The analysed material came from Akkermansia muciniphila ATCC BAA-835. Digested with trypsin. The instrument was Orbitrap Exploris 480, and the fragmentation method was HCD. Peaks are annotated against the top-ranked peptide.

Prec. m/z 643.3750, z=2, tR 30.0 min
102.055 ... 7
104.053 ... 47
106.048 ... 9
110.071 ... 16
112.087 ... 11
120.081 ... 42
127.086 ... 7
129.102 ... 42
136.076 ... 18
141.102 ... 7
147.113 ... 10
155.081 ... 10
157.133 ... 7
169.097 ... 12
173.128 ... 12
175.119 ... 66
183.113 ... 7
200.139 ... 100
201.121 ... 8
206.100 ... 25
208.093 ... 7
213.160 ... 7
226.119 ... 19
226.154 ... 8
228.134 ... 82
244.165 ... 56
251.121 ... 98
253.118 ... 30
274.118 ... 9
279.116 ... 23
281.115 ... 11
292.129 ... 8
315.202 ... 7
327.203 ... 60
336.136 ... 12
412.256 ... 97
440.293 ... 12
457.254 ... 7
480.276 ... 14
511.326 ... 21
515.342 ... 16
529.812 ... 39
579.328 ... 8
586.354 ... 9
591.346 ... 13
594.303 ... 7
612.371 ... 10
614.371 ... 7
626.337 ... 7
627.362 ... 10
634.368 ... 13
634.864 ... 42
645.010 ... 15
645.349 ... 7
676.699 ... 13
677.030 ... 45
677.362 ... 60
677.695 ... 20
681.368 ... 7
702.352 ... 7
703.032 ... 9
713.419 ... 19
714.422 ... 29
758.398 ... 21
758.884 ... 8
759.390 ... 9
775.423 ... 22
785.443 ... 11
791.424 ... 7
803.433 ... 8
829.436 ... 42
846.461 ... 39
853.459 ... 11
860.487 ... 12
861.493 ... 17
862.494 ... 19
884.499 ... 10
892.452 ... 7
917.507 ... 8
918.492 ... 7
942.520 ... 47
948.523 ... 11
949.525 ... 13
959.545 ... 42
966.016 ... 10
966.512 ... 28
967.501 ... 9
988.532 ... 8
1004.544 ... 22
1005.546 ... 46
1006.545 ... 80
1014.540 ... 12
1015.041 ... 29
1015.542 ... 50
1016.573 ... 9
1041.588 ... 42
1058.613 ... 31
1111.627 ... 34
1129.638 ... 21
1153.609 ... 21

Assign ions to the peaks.
102.06 imm E
104.05 imm M
112.09 imm R-NH3
175.12 y1
200.14 a2
228.13 b2
327.20 b3
440.29 b4
480.28 y8(2+)
511.33 b5
515.34 y4
529.81 y9(2+)
586.35 y10(2+)
627.36 y5-NH3
634.37 precursor-H2O(2+)
634.86 precursor-NH3(2+)
758.40 y6-NH3
775.42 y6
829.44 y7-NH3
846.46 y7
884.50 b8
942.52 y8-NH3
959.55 y8
1041.59 y9-NH3
1058.61 y9
1111.63 b10

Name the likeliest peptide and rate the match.
- NIVLAMELARR	firm
Likely co-fragmented peptide: MFGSFTTVPAPK (2+, m/z 641.83): y1 147.11, y2 244.17, b2 279.12, y3 315.20, b3 336.14, y4 412.26, y6 612.37, y7 713.42, y8 860.49, y10 1004.54